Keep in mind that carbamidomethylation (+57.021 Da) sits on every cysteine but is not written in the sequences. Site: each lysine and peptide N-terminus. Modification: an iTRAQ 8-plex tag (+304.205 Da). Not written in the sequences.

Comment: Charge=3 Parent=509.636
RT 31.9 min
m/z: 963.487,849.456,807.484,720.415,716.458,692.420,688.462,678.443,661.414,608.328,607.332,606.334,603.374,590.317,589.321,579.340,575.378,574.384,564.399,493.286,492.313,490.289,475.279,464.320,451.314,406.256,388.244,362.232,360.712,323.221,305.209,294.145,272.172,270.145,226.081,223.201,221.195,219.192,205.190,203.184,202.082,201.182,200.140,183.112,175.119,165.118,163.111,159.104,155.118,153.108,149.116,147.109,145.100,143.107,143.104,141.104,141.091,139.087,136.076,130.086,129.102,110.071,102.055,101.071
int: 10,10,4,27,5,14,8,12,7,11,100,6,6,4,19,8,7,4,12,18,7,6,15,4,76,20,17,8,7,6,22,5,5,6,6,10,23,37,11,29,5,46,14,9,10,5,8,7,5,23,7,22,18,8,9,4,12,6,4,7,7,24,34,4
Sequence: TSNLENIK
Chance of being right: 99%
Formula: C52[13C]14H115N17[15N]2O21
Intensity explained: 45%
Bond coverage: 7 of 7
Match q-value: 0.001
Neutral mass: 1525.886 Da
Peak labels: 102.06 is immonium E; 305.21 is intact tag; 406.26 is b1; 451.31 is y1; 475.28 is b2-H2O; 493.29 is b2; 564.40 is y2; 579.34 is a3; 589.32 is b3-H2O; 607.33 is b3; 661.41 is y3-NH3; 678.44 is y3; 692.42 is a4; 720.42 is b4; 807.48 is y4; 849.46 is b5; 963.49 is b6

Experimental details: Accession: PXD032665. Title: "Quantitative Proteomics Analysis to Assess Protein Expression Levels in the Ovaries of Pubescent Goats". Material from Capra hircus was analysed. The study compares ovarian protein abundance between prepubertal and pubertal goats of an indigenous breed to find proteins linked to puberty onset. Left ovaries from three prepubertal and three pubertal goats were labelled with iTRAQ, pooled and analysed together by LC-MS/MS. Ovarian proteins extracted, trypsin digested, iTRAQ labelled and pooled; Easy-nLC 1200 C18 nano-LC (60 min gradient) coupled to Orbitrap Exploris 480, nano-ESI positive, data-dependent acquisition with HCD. Experimental condition: strain: Anhui white goat; material: ovary; itraq mix: prepubertal and pubertal ovaries. Protease: trypsin.